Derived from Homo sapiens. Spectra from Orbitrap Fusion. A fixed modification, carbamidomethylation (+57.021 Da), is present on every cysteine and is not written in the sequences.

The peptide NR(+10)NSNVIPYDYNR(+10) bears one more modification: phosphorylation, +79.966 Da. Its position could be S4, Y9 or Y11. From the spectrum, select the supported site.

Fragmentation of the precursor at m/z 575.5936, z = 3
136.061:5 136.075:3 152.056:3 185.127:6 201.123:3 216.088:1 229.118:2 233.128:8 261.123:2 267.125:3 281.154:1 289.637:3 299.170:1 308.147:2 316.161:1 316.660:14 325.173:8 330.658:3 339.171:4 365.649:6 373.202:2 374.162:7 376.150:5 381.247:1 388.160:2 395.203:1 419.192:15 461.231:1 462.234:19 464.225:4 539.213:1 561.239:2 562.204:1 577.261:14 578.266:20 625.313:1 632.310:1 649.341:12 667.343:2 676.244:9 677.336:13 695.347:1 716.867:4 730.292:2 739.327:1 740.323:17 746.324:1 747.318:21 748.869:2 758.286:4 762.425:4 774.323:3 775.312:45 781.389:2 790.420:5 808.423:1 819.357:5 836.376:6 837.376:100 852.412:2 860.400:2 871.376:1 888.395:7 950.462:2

The site is S4, and the peptide is written NR(+10)NS(ph)NVIPYDYNR(+10). A fit to y5 at 740.323, b6 at 775.312 and y6 at 837.376 is obtained with S4 and not with Y9. The ions y3 at 462.234, b6 at 775.312 and y6 at 837.376 fit S4 and not Y11.

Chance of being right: 99%
Peak annotations: 136.08 imm. Y, 185.13 y1, 233.13 int PY-CO, 261.12 int PY, 289.64 b5-H3PO4++, 299.17 y2, 339.17 b6-H3PO4++, 376.15 int PYD, 388.16 b6++, 395.20 b3, 419.19 y6++, 462.23 y3, 464.23 b4-H3PO4, 539.21 int PYDY, 562.20 b4, 577.26 y4, 578.27 b5-H3PO4, 676.24 b5, 677.34 b6-H3PO4, 740.32 y5, 747.32 a6, 758.29 b6-NH3, 775.31 b6, 790.42 b7-H3PO4, 837.38 y6, 860.40 a7, 871.38 b7-NH3, 888.40 b7, 950.46 y7